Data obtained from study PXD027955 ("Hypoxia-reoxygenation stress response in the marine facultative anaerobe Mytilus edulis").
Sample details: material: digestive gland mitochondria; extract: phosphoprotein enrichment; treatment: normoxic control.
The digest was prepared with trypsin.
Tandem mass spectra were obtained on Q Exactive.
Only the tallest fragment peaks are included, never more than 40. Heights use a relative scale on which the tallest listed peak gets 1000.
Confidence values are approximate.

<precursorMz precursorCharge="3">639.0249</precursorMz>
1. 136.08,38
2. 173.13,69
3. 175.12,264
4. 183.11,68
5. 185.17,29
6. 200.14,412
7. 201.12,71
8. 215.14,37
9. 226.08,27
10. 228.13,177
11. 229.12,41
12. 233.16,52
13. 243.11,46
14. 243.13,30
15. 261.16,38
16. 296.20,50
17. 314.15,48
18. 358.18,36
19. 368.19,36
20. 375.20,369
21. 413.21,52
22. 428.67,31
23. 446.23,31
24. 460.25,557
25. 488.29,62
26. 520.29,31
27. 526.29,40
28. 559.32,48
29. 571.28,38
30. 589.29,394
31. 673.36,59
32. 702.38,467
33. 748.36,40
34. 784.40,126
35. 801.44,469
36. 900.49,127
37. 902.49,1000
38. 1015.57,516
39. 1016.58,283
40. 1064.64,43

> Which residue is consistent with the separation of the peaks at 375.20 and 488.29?
Gap: 113.09 | Match: leucine or isoleucine (L/I) | Residue mass: 113.08

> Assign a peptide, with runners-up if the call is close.
NLFLAQNVITVIEGLDR (confidence 99%)

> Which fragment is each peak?
173.13 = internal TV-28, 175.12 = y1, 183.11 = internal TV-18, 200.14 = a2, 201.12 = internal TV, 215.14 = internal IT, 228.13 = b2, 229.12 = internal LD, 233.16 = internal LF-28, 243.11 = internal QN, 243.13 = internal IE, 261.16 = internal LF, 314.15 = internal AQN, 358.18 = b3-17, 375.20 = b3, 413.21 = internal AQNV, 460.25 = y4, 488.29 = b4, 559.32 = b5, 571.28 = y5-18, 589.29 = y5, 702.38 = y6, 784.40 = b7-17, 900.49 = b8, 902.49 = y8, 1015.57 = y9

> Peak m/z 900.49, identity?
You are looking at b8 at m/z 900.49, which corresponds to the first 8 residues (NLFLAQNV), charge 1+.